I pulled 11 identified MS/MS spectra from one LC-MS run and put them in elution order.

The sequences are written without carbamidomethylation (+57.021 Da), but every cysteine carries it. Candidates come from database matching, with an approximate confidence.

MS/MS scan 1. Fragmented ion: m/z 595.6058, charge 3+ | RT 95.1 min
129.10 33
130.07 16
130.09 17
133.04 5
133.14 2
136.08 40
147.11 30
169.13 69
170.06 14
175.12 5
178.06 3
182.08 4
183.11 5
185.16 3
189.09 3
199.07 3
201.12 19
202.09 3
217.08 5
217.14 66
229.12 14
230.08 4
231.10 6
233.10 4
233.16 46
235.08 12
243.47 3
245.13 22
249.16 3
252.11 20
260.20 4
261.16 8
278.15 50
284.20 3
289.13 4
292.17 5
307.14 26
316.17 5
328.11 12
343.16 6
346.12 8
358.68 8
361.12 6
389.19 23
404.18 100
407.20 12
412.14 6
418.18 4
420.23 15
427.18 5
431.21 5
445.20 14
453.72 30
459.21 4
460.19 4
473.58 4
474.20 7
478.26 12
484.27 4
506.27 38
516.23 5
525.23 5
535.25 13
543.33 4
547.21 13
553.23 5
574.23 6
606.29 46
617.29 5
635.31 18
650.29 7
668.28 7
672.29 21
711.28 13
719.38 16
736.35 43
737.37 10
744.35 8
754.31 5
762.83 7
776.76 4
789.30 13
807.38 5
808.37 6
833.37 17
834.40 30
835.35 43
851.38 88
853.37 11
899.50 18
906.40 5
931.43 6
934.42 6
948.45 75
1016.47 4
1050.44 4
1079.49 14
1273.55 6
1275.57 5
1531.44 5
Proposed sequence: FLNHCYVDTEVEMK [high, 99%]
Calculated monoisotopic mass: 1783.7909 Da | Observed mass: 1783.796 Da
Assigned peaks:
y1-H2O	129.10
y1-NH3	130.09
immonium C(cam)	133.04
immonium Y	136.08
y1	147.11
a2	233.16
b2	261.16
y2	278.15
internal DTE-H2O	328.11
internal DTE	346.12
y3-H2O	389.19
y3	407.20
internal NHC	412.14
b6²⁺	418.18
internal VDTE	445.20
b7-NH3²⁺	459.21
y4	506.27
b8²⁺	525.23
y5-H2O	617.29
y5	635.31
b5	672.29
y6	736.35
y12-NH3²⁺	754.31
y12²⁺	762.83
y7-H2O	833.37
b6	835.35
y7	851.38
b7	934.42
y10	1273.55

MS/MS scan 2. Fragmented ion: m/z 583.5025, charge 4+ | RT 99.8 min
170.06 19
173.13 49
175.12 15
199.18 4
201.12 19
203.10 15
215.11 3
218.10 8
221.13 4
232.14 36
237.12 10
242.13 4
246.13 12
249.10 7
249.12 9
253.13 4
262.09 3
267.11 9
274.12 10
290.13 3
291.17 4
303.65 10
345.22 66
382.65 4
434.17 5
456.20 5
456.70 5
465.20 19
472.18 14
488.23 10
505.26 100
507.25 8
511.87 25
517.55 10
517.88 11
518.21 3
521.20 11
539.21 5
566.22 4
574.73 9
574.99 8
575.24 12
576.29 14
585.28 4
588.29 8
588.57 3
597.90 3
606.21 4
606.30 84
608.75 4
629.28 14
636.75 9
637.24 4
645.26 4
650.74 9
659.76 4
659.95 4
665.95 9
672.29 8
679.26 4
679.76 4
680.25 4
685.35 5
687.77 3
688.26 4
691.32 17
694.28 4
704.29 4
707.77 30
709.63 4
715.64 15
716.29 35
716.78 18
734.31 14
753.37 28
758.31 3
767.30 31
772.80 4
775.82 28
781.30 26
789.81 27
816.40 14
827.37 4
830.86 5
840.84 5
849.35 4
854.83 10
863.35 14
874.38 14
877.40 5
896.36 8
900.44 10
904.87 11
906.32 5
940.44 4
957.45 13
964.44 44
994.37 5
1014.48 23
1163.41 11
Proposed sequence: WMEHSHDQEHGGFFTCLGR [high, 99%]
Calculated monoisotopic mass: 2329.9746 Da | Observed mass: 2329.981 Da
Assigned peaks:
y1	175.12
y2-NH3	215.11
internal FT-CO	221.13
y2	232.14
internal CL-CO	246.13
internal EH-H2O	249.10
internal FT	249.12
y4²⁺	253.13
internal TC	262.09
internal EH	267.11
internal CL	274.12
a2	290.13
y5²⁺	303.65
y3	345.22
y4-NH3	488.23
y4	505.26
b4-H2O	566.22
y5-H2O	588.29
y5	606.30
b10-NH3²⁺	650.74
b11-NH3²⁺	679.26
b11-NH3²⁺ M+1	679.76
b11²⁺	687.77
b12-NH3²⁺	707.77
y18³⁺	715.64
y6	753.37
b13-NH3²⁺	781.30
b13²⁺	789.81
y14²⁺	830.86
b14-NH3²⁺	854.83
b14²⁺	863.35
y15²⁺	874.38
y7	900.44
b15-H2O²⁺	904.87
y8-NH3	940.44
y8	957.45
y9	1014.48

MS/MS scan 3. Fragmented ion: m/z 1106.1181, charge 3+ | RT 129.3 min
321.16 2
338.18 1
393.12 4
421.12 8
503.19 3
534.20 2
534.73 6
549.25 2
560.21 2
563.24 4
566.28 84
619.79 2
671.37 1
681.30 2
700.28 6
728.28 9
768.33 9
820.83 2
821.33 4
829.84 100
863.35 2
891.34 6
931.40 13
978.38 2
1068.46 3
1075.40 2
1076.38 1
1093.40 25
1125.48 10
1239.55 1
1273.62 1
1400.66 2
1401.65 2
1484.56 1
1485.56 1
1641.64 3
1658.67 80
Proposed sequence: [+42.0106]-PCTDGTHDCNKNAKCNYLGHYSDPMYR [fairly high, 90%]
Calculated monoisotopic mass: 3315.3590 Da | Observed mass: 3315.332 Da
Assigned peaks:
y2-NH3	321.16
y2	338.18
internal HYSD	503.19
y8²⁺	534.73
y4-NH3	549.25
y9²⁺	563.24
y4	566.28
y10²⁺	619.79
y5	681.30
y6	768.33
b14²⁺	821.33
y13-NH3²⁺	829.84
y7	931.40
y8	1068.46
y9	1125.48
y13-NH3	1658.67

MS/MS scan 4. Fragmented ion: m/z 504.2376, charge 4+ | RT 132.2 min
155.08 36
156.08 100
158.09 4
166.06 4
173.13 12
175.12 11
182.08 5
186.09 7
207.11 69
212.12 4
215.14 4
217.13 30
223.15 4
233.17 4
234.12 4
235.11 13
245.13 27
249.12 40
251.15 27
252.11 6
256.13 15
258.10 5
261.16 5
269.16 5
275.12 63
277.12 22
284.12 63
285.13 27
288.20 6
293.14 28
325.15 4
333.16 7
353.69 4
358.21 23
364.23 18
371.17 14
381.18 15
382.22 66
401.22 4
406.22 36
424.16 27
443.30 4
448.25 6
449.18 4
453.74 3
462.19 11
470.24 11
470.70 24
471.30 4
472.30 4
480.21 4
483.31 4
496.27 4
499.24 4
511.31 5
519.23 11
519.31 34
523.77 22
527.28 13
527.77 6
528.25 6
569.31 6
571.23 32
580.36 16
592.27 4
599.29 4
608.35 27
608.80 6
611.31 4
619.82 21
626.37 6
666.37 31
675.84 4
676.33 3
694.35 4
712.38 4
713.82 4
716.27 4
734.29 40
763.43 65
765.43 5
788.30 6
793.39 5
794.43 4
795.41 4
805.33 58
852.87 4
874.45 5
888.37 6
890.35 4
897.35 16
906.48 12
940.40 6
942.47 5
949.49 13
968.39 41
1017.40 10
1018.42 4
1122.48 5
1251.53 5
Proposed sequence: AYFHNGDYPGEPFILHH [high, 99%]
Calculated monoisotopic mass: 2012.9169 Da | Observed mass: 2012.921 Da
Assigned peaks:
y1	156.08
a2	207.11
b2	235.11
y2-H2O	275.12
internal PGE	284.12
y2	293.14
internal PFI	358.21
internal ILH	364.23
internal PGEP	381.18
y6²⁺	382.22
y3	406.22
internal HNGD	424.16
internal PFIL	471.30
b4	519.23
y4	519.31
y9²⁺	523.77
internal PGEPF	528.25
internal PFILH	608.35
y5	666.37
y6	763.43
b7-NH3	788.30
b7	805.33
y7-H2O	874.45
a8	940.40
y8	949.49
b8	968.39

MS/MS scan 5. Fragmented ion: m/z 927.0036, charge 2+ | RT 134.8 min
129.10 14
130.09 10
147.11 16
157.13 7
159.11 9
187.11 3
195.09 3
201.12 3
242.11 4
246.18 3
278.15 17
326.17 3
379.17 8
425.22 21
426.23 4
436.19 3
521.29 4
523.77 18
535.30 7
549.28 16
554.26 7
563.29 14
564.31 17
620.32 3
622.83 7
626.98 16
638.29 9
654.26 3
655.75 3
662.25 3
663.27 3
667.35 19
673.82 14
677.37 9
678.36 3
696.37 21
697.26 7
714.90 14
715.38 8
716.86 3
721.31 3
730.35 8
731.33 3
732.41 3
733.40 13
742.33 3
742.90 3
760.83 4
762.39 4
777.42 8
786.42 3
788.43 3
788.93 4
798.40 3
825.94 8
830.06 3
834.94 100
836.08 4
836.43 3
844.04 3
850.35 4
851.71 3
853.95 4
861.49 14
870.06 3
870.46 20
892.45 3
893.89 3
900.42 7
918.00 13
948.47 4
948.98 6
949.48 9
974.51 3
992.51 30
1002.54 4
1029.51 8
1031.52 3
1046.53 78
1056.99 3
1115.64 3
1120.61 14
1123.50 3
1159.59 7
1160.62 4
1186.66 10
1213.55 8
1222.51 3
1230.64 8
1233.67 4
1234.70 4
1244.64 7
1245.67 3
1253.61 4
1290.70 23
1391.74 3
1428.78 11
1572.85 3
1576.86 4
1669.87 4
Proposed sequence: IAPSGHGLKPLDIEFMK [high, 99%]
Calculated monoisotopic mass: 1851.9917 Da | Observed mass: 1851.993 Da
Assigned peaks:
y1-H2O	129.10
y1-NH3	130.09
y1	147.11
a2	157.13
internal GH	195.09
internal PSG	242.11
y2	278.15
internal PLD	326.17
internal PSGH	379.17
y3	425.22
b5	426.23
internal PSGHG	436.19
a6	535.30
internal PSGHGL	549.28
y4	554.26
b6	563.29
b7	620.32
y5	667.35
b14²⁺	714.90
b8	733.40
y13²⁺	742.90
y14²⁺	786.42
b15²⁺	788.43
b15²⁺ M+1	788.93
y15-H2O²⁺	825.94
y15²⁺	834.94
b16²⁺	853.95
b9	861.49
y16²⁺	870.46
p-H2O²⁺	918.00
y8	992.51
y9	1120.61
b12	1186.66
y11	1290.70
b14	1428.78

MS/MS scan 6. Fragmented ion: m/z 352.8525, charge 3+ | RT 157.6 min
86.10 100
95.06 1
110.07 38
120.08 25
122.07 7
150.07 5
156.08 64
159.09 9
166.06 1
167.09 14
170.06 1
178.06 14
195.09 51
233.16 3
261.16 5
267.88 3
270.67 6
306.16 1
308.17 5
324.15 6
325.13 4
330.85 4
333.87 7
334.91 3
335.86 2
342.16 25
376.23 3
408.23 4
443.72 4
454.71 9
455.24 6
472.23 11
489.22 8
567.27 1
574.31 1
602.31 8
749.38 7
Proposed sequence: IGHFLFWH [high, 99%]
Calculated monoisotopic mass: 1055.5341 Da | Observed mass: 1055.536 Da
Assigned peaks:
immonium L/I	86.10
immonium H	110.07
immonium F	120.08
y1	156.08
immonium W	159.09
internal GH-CO	167.09
internal GH	195.09
internal FL-CO	233.16
internal FL	261.16
b3	308.17
y2-H2O	324.15
y2	342.16
internal FLF	408.23
y6²⁺	443.72
b4	455.24
y7²⁺	472.23
y3	489.22
y4	602.31
y5	749.38

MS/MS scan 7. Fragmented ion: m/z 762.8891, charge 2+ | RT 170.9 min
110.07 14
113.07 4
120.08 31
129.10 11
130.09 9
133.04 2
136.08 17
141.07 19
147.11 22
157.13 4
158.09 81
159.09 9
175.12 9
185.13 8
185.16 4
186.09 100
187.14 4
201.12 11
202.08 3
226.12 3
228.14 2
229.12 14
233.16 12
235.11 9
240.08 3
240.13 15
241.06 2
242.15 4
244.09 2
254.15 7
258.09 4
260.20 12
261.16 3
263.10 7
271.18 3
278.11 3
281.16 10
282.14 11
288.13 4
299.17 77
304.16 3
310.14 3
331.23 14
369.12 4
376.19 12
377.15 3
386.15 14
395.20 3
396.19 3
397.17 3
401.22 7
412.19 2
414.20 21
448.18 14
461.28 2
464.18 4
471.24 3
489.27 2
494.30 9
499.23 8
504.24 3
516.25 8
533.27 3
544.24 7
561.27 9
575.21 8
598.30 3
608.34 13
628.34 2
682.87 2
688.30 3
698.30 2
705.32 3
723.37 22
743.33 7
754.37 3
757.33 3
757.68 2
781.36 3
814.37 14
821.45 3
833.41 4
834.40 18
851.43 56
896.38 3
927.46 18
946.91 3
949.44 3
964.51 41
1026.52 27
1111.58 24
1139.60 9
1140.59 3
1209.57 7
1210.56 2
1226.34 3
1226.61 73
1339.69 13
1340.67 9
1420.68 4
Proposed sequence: NAIDFIQDNYALK [high, 99%]
Calculated monoisotopic mass: 1523.7620 Da | Observed mass: 1523.764 Da
Assigned peaks:
immonium F	120.08
y1-H2O	129.10
y1-NH3	130.09
immonium Y	136.08
y1	147.11
internal AI-CO	157.13
a2	158.09
internal AI	185.13
b2	186.09
internal ID-CO	201.12
internal ID	229.12
internal FI-CO	233.16
internal YA	235.11
internal IQ	242.15
internal QD	244.09
y2	260.20
internal FI	261.16
internal DF	263.10
a3	271.18
internal NY	278.11
b3-H2O	281.16
b3-NH3	282.14
b3	299.17
y3	331.23
internal IDF	376.19
b4-H2O	396.19
b4-NH3	397.17
b4	414.20
internal DNYA	464.18
y4	494.30
internal DFIQ	504.24
a5	533.27
b5-NH3	544.24
b5	561.27
y5	608.34
y6	723.37
p-NH3²⁺	754.37
y7-H2O	833.41
y7-NH3	834.40
y7	851.43
y8	964.51
y9	1111.58
y10-NH3	1209.57
y10	1226.61
y11	1339.69

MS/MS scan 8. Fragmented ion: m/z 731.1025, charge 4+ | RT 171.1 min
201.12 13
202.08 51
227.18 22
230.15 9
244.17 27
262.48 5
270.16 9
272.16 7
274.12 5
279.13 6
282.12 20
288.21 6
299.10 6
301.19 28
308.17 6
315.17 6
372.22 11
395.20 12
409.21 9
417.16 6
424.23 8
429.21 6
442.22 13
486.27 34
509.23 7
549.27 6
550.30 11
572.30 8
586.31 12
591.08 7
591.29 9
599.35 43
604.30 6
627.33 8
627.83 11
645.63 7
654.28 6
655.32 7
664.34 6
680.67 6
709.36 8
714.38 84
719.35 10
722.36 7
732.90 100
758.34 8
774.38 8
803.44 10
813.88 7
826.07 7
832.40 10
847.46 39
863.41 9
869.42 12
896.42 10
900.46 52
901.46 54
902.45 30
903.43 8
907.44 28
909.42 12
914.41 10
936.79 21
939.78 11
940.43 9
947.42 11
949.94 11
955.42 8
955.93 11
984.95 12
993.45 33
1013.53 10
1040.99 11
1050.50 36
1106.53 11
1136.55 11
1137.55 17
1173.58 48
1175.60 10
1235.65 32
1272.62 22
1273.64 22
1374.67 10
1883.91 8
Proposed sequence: NSNLSGHLLSASDDHTVCLWDINAGPK [high, 99%]
Calculated monoisotopic mass: 2920.3774 Da | Observed mass: 2920.381 Da
Assigned peaks:
internal LS	201.12
b2	202.08
internal LL	227.18
y2	244.17
internal LSA	272.16
internal CL	274.12
internal SGH	282.12
b3-NH3	299.10
y3	301.19
internal GHL	308.17
internal SNL	315.17
y4	372.22
internal LSGH	395.20
b4	429.21
y8-NH3²⁺	442.22
y5	486.27
b12²⁺	591.29
y6	599.35
y7	714.38
y24³⁺	869.42
y8	900.46
y8 M+1	901.46
y25³⁺	907.44
y16²⁺	914.41
y17²⁺	949.94
y18-NH3²⁺	984.95
y18²⁺	993.45
y9	1013.53
y19-H2O²⁺	1040.99
y20²⁺	1106.53
y10	1173.58
y11	1272.62

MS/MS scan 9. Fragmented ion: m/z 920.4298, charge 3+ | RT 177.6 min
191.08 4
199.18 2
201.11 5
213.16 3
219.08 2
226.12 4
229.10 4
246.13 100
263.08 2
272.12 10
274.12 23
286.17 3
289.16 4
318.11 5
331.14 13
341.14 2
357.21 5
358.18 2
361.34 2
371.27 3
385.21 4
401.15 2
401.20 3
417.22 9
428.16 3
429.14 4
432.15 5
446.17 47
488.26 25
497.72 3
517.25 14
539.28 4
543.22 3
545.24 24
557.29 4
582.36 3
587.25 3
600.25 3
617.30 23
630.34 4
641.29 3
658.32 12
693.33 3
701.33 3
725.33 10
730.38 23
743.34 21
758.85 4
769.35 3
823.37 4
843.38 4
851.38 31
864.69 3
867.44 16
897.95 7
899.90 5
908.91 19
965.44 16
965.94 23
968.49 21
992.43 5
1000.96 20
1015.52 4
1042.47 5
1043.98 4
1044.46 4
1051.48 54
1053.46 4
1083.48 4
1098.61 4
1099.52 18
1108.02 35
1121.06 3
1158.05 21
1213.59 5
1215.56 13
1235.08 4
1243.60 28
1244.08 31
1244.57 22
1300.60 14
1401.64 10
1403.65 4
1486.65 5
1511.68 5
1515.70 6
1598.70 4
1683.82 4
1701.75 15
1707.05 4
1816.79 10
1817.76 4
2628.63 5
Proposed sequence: CIGDVITAIDGENTSNMTHLEAQNR [high, 99%]
Calculated monoisotopic mass: 2758.2650 Da | Observed mass: 2758.268 Da
Assigned peaks:
internal VI	213.16
a2	246.13
internal GDV	272.12
b2	274.12
y2	289.16
b3	331.14
internal IGDV	385.21
internal TAID	401.20
y3	417.22
b4-H2O	428.16
b4	446.17
y4	488.26
a5	517.25
b5	545.24
y5	617.30
b6	658.32
y12²⁺	701.33
y6	730.38
y15²⁺	851.38
y7	867.44
y16-H2O²⁺	899.90
y16²⁺	908.91
y17²⁺	965.44
y17²⁺ M+1	965.94
y8	968.49
y18-NH3²⁺	992.43
y18²⁺	1000.96
y19-H2O²⁺	1042.47
y19²⁺	1051.48
y9	1099.52
y20²⁺	1108.02
y10	1213.59
y23-NH3²⁺	1235.08
y23²⁺	1243.60
b12	1244.57
y11	1300.60
y12	1401.64
y13	1515.70
y15	1701.75
y16	1816.79

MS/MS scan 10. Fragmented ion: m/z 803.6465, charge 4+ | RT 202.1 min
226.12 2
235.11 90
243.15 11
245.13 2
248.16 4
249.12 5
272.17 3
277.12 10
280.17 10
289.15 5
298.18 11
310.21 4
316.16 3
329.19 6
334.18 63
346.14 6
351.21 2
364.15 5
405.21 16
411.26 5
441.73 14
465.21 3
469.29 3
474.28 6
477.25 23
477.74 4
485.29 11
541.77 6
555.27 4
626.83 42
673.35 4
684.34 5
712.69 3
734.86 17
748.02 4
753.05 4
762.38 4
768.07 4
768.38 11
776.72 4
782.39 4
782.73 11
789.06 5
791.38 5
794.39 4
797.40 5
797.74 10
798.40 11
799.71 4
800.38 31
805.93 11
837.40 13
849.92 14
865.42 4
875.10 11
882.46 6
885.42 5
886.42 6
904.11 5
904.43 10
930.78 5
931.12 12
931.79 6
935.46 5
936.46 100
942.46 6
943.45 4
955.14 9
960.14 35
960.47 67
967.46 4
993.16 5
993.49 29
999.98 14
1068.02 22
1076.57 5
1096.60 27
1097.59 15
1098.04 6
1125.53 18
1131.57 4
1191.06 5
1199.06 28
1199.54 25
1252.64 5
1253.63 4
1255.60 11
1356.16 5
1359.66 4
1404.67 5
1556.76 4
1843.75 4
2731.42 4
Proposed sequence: SFVAPSILFDHNNAVMTDGLEAPGAGDRPGR [high, 99%]
Calculated monoisotopic mass: 3210.5516 Da | Observed mass: 3210.557 Da
Assigned peaks:
internal APG	226.12
b2	235.11
y4²⁺	243.15
internal PSI-H2O	280.17
internal PSI	298.18
b3-H2O	316.16
y3	329.19
b3	334.18
b4	405.21
internal PSIL	411.26
y9²⁺	441.73
y10²⁺	477.25
y4	485.29
y11²⁺	541.77
y13²⁺	626.83
y14²⁺	684.34
y15²⁺	734.86
y8-NH3	768.38
y16-H2O²⁺	791.38
b15-NH3²⁺	798.40
y23³⁺	799.71
y16²⁺	800.38
y24³⁺	837.40
y17²⁺	849.92
y9-NH3	865.42
y25³⁺	875.10
y9	882.46
y26³⁺	904.11
y27³⁺	936.46
y19²⁺	942.46
y28³⁺	960.14
y28³⁺ M+1	960.47
y29³⁺	993.16
b19-H2O²⁺	999.98
y21²⁺	1068.02
y22²⁺	1125.53
y23²⁺	1199.06
y13	1252.64
y24²⁺	1255.60

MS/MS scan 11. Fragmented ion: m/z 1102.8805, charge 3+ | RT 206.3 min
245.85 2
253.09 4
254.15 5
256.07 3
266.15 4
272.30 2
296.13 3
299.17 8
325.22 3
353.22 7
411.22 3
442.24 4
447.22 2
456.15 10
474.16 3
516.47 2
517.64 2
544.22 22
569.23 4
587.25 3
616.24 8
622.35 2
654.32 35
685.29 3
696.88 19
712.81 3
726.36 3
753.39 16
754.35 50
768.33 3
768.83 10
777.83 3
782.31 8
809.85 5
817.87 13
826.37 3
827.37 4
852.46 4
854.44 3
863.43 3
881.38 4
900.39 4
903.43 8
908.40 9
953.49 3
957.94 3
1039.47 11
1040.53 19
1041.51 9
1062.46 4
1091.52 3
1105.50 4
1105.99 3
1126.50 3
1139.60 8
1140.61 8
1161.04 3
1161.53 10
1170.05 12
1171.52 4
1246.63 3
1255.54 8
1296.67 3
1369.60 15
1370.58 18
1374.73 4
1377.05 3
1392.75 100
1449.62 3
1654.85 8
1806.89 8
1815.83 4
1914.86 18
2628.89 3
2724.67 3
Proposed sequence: HDYQPLPGMSENPSVYVPGVVSTVVPDSAHK [high, 99%]
Calculated monoisotopic mass: 3305.6027 Da | Observed mass: 3305.620 Da
Assigned peaks:
b2	253.09
internal VPG	254.15
internal VPGV	353.22
y4	442.24
internal PSVY	447.22
b4	544.22
internal PGMSEN	616.24
y6	654.32
b12²⁺	685.29
y14²⁺	696.88
a6	726.36
y7	753.39
b6	754.35
b14-H2O²⁺	768.33
b14-NH3²⁺	768.83
b15-H2O²⁺	817.87
y8	852.46
b16²⁺	908.40
b17²⁺	957.94
b9	1039.47
y10	1040.53
b10	1126.50
y11	1139.60
b11	1255.54
b12	1369.60
y14-H2O	1374.73
y14	1392.75
b13-NH3	1449.62
y16	1654.85
b17	1914.86

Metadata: The sample analysed here came from Homo sapiens. Recorded for this sample: material: peripheral blood mononuclear cell nuclear extract; treatment: none (nuclear proteome); extract: nuclear extract, FASP digest; method: label-free, SAX fractionation; fraction: SAX pH 5. How were the ions fragmented? By HCD.